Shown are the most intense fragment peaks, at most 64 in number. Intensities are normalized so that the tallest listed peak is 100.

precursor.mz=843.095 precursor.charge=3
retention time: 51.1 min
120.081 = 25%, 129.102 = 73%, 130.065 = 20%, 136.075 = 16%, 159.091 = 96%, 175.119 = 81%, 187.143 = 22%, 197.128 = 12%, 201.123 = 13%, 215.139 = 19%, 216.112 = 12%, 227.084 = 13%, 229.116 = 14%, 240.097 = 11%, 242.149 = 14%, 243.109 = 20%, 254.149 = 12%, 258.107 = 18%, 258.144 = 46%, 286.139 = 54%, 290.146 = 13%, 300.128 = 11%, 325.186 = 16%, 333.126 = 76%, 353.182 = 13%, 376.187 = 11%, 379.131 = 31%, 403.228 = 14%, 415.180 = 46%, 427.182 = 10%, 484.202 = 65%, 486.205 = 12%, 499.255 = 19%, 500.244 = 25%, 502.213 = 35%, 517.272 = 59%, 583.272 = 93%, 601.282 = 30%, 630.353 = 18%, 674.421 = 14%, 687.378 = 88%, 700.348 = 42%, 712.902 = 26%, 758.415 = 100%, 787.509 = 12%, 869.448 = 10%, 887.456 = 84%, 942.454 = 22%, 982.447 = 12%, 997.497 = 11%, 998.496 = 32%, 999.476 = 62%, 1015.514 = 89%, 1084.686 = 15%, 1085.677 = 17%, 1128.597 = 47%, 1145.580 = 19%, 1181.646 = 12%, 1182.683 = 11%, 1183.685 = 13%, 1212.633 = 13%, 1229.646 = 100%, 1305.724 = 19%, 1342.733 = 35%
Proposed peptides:
  [+57.0215]-VEESVVNQGWITLQEAGINLDR | 70%
Annotated peaks:
y1	175.12
y2	290.15
y3	403.23
y4	517.27
y5	630.35
y6	687.38
y7	758.42
y8	887.46
y9	1015.51
y10	1128.60
y11	1229.65
y12	1342.73
b2	286.14
b3	415.18
b4	502.21
b5	601.28
b6	700.35
b8	942.45
b9	999.48
y4-NH3	500.24
y8-H2O	869.45
y9-H2O	997.50
y9-NH3	998.50
b4-H2O	484.20
b5-H2O	583.27
b9-NH3	982.45
a1	129.10
a2	258.14
internal IT-CO	187.14
internal IT-H2O	197.13
internal LD-CO	201.12
internal IT	215.14
internal LD	229.12
internal QE-H2O	240.10
internal LQ	242.15
internal NQ	243.11
internal QE	258.11
internal NQG	300.13
internal NQGW	486.21
immonium W	159.09

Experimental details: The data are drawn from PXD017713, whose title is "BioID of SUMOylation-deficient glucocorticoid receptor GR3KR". The biological source of the sample is Homo sapiens. Proteins were proteolysed with trypsin. Mass spectrometer: LTQ Orbitrap Elite. Fragmentation method: HCD.